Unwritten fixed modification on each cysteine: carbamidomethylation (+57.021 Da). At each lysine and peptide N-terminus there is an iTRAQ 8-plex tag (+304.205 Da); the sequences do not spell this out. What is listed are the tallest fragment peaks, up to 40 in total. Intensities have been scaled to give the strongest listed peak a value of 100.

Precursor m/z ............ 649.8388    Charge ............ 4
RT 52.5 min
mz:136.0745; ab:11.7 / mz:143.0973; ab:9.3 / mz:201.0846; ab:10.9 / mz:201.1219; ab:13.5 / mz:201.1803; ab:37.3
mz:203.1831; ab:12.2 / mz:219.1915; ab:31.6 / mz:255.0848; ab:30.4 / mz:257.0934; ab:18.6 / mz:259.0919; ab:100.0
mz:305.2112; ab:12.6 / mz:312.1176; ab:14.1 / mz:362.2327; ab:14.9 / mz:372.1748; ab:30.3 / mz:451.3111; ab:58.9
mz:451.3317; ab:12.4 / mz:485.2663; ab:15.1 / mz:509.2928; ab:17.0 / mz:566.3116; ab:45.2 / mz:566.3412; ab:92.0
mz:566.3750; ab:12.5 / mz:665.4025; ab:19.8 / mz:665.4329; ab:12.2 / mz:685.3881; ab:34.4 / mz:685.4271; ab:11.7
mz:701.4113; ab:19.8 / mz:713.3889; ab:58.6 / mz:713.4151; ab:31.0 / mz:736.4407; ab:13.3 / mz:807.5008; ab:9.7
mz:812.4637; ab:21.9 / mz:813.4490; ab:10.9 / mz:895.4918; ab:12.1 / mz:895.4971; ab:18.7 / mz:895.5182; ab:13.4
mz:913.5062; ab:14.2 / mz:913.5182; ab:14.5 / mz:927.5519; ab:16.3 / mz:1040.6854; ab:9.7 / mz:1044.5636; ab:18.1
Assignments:
451.3111	y1 +K
566.3412	y2 +D
665.4025	y3 +V
736.4407	y4 +A
807.5008	y5 +A
362.2327	b1 +G
509.2928	b2 +F
713.3889	b4 +GF
812.4637	b5 +V
913.5062	b6 +T
1044.5636	b7 +M
895.4971	b6-18
305.2112	whole tag
Putative IDs: {"GFGFVTMSTVEEAEAAVDK": "very high, 99%"}
Precursor error: -3.5 ppm
Backbone bonds with an ion: 11 of 18
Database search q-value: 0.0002
Neutral mass: 2595.326 Da

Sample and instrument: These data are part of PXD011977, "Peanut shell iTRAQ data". The material is from Arachis hypogaea. Conditions of this sample: run type: fraction series; material: shell; extract: high-pH reversed-phase peptide fraction; itraq channels: mixed treatment conditions. Cleaved with trypsin. The instrument was TripleTOF 5600.